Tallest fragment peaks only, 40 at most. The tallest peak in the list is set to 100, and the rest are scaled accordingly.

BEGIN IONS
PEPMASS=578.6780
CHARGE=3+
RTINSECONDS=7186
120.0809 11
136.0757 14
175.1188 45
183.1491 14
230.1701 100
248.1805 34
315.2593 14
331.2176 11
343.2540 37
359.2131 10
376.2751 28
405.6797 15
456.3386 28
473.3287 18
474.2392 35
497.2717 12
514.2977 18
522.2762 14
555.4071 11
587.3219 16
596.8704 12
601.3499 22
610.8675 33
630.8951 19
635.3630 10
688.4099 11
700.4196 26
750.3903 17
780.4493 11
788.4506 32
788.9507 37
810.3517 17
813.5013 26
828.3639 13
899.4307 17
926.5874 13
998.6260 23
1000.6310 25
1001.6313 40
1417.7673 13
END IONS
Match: [TMT6plex]-EDLYLK[TMT6plex]PIQ[Deamidated]R
How sure: 98%
Could also be: none
Mods: a TMT 6/10/11-plex tag on the N-terminus, a TMT 6/10/11-plex tag on K6 and deamidation on Q9; Formula: C74[13C]8H134N16[15N]2O22; Theoretical neutral mass: 1733.0129 Da; Matched intensity: 39%; Bond coverage: 6 of 9; Protein match: Elongation factor 2 (EEF2, P13639); Location: 440-449; Measured neutral mass: 1733.012 Da; Order not fixed by the main ion series: L5-K6, P7-Q9
Annotation:
intact tag	230.17
y1	175.12
b2	474.24
b6++	610.87
y8++	630.90
y4	514.30
b4	750.39
b3	587.32
imm Y	136.08
y4-NH3	497.27
y9++	688.41
a1	331.22
b9++	780.45
b1	359.21

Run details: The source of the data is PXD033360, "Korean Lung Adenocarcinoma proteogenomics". Material from Homo sapiens was analysed. Protein cleavage by trypsin. Instrument: Q Exactive, HCD.